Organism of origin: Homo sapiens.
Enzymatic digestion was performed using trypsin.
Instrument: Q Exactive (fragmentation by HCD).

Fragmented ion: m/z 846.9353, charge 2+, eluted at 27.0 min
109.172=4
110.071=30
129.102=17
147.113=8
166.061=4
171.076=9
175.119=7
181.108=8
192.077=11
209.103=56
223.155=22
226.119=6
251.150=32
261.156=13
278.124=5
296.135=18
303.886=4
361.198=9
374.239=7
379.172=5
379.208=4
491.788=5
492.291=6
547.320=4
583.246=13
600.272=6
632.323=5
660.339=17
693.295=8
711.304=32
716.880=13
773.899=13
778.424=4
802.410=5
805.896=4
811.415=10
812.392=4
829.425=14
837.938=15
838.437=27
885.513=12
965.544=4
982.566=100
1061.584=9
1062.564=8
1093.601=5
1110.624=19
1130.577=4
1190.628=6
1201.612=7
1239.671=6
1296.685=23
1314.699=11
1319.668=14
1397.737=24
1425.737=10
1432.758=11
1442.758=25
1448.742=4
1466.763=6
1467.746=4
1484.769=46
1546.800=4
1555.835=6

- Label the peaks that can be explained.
  immonium H 110.07, y1 175.12, a2 181.11, b2 209.10, int(QP) 226.12, b3-H2O 278.12, b3 296.14, b4-H2O 379.17, y9^2 491.79, y5 547.32, b6 583.25, b7-H2O 693.30, b7 711.30, y15-H2O^2 802.41, y15^2 811.42, parent-H2O^2 837.94, parent-H2O^2 13C 838.44, y8 885.51, y9-NH3 965.54, y9 982.57, y10-NH3 1093.60, y10 1110.62, y11 1239.67, y12 1296.69, y13 1397.74, y14-H2O 1466.76, y14-NH3 1467.75, y14 1484.77

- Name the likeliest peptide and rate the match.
  AHSTGEQPPQLSLATR (99%)

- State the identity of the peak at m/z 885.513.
  The signal at m/z 885.513 corresponds to y8, namely the last 8 residues (PQLSLATR), charge 1+.

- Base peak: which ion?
  Assignment for m/z 982.566: y9, i.e. the last 9 residues (PPQLSLATR), charge 1+.

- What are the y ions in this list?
  y1, y5, y8, y9, y10, y11, y12, y13, y14 and y15.

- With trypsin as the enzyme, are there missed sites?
  No.